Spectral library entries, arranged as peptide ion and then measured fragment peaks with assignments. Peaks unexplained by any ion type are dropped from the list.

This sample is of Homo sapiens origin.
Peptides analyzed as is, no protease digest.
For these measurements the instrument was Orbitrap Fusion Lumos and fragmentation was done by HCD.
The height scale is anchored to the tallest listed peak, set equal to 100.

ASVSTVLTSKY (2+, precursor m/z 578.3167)
<pre>
#1 131.082[11%] = a_2
#2 136.076[9%] = imm. Y
#3 141.066[2%] = b_2-H2O
#4 159.076[19%] = b_2
#5 159.113[11%] = int. SV-CO
#6 171.077[3%] = int. ST-H2O
#7 173.128[2%] = int. TV-CO
#8 182.081[13%] = y_1
#9 183.113[3%] = int. TV-H2O
#10 187.108[13%] = int. SV
#11 189.087[3%] = int. ST
#12 198.124[3%] = int. SK-H2O
#13 201.123[11%] = int. TV
#14 216.134[22%] = int. SK
#15 240.134[38%] = b_3-H2O
#16 258.145[4%] = b_3
#17 270.145[11%] = int. VST-H2O
#18 274.139[3%] = int. SVS
#19 288.155[5%] = int. VST
#20 310.176[17%] = y_2
#21 314.207[3%] = int. TVL
#22 317.182[15%] = a_4
#23 327.166[5%] = b_4-H2O
#24 345.177[7%] = b_4
#25 397.206[18%] = y_3
#26 401.240[6%] = int. STVL
#27 415.256[2%] = int. TVLT
#28 428.214[6%] = b_5-H2O
#29 430.266[6%] = int. LTSK
#30 446.222[3%] = b_5
#31 480.246[2%] = y_4-H2O
#32 498.256[34%] = y_4
#33 527.282[6%] = b_6-H2O
#34 569.316[3%] = prec-H2O++
#35 593.329[4%] = y_5-H2O
#36 611.340[43%] = y_5
#37 710.408[25%] = y_6
#38 793.445[4%] = y_7-H2O
#39 811.457[36%] = y_7
#40 880.478[10%] = y_8-H2O
#41 898.488[100%] = y_8
#42 997.556[25%] = y_9
#43 1084.589[8%] = y_10
</pre>
Reliability: very high, 99%

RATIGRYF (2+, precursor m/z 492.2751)
<pre>
#1 120.081[36%] = imm. F
#2 136.076[31%] = imm. Y
#3 166.086[58%] = y_1
#4 319.691[8%] = b_6-NH3++
#5 328.204[44%] = b_6++
#6 329.148[19%] = y_2
#7 329.194[4%] = b_3
#8 401.221[10%] = b_7-NH3++
#9 409.735[9%] = b_7++
#10 442.277[9%] = b_4
#11 468.223[4%] = y_3-NH3
#12 483.762[100%] = prec-NH3++
#13 499.300[7%] = b_5
#14 638.374[36%] = b_6-NH3
#15 655.356[5%] = y_5
#16 756.406[22%] = y_6
#17 801.438[17%] = b_7-NH3
#18 827.441[28%] = y_7
</pre>
Reliability: very high, 99%

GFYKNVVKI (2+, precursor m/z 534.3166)
<pre>
#1 120.081[27%] = imm. F
#2 132.102[12%] = y_1
#3 136.076[46%] = imm. Y
#4 177.102[63%] = a_2
#5 205.097[16%] = b_2
#6 214.119[9%] = int. NV
#7 228.170[10%] = int. VK
#8 243.171[13%] = y_2-NH3
#9 260.197[90%] = y_2
#10 292.166[15%] = int. YK
#11 313.187[17%] = int. NVV
#12 342.213[6%] = int. KNV
#13 359.265[9%] = y_3
#14 368.160[13%] = b_3
#15 432.271[28%] = y_7++
#16 441.282[22%] = int. KNVV
#17 458.335[4%] = y_4
#18 496.255[8%] = b_4
#19 505.279[9%] = int. YKNV
#20 505.805[4%] = y_8++
#21 525.313[8%] = prec-H2O++
#22 525.810[10%] = prec-H2O++ 13C
#23 572.376[18%] = y_5
#24 592.287[8%] = b_5-H2O
#25 610.298[20%] = b_5
#26 681.373[13%] = a_6
#27 691.356[4%] = b_6-H2O
#28 692.341[17%] = b_6-NH3
#29 700.472[25%] = y_6
#30 709.367[87%] = b_6
#31 780.440[16%] = a_7
#32 790.424[8%] = b_7-H2O
#33 791.409[26%] = b_7-NH3
#34 808.436[100%] = b_7
#35 863.535[41%] = y_7
#36 936.529[5%] = b_8
#37 937.530[5%] = b_8 13C
</pre>
Reliability: very high, 99%

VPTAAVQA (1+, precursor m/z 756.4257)
<pre>
#1 115.086[1%] = int. AA-CO
#2 143.082[3%] = int. AA
#3 143.118[2%] = int. AV-CO
#4 145.097[1%] = int. TA-CO
#5 155.081[6%] = int. TA-H2O
#6 169.134[7%] = a_2
#7 171.112[3%] = int. AV
#8 173.092[2%] = int. TA
#9 181.097[3%] = int. PT-H2O
#10 197.128[10%] = b_2
#11 199.108[6%] = int. PT
#12 200.103[8%] = y_2-H2O
#13 218.114[10%] = y_2
#14 226.119[5%] = int. TAA-H2O
#15 228.134[7%] = int. VQ
#16 242.150[5%] = int. AAV
#17 244.129[5%] = int. TAA
#18 252.134[11%] = int. PTA-H2O
#19 270.145[16%] = int. PTA
#20 298.176[7%] = b_3
#21 299.171[8%] = y_3-H2O
#22 317.182[3%] = y_3
#23 341.182[55%] = int. PTAA
#24 341.217[12%] = a_4
#25 343.197[3%] = int. TAAV
#26 351.202[7%] = b_4-H2O
#27 369.213[18%] = b_4
#28 370.209[4%] = y_4-H2O
#29 388.219[1%] = y_4
#30 412.255[28%] = a_5
#31 422.240[15%] = b_5-H2O
#32 440.250[100%] = b_5
#33 459.258[2%] = y_5
#34 511.324[24%] = a_6
#35 521.308[7%] = b_6-H2O
#36 539.319[38%] = b_6
#37 568.309[10%] = int. PTAAVQ
#38 640.329[2%] = y_7-NH3
#39 649.368[2%] = b_7-H2O
#40 657.357[7%] = y_7
#41 667.378[13%] = b_7
#42 738.416[3%] = prec-H2O
#43 739.398[3%] = prec-NH3
</pre>
Reliability: very high, 99%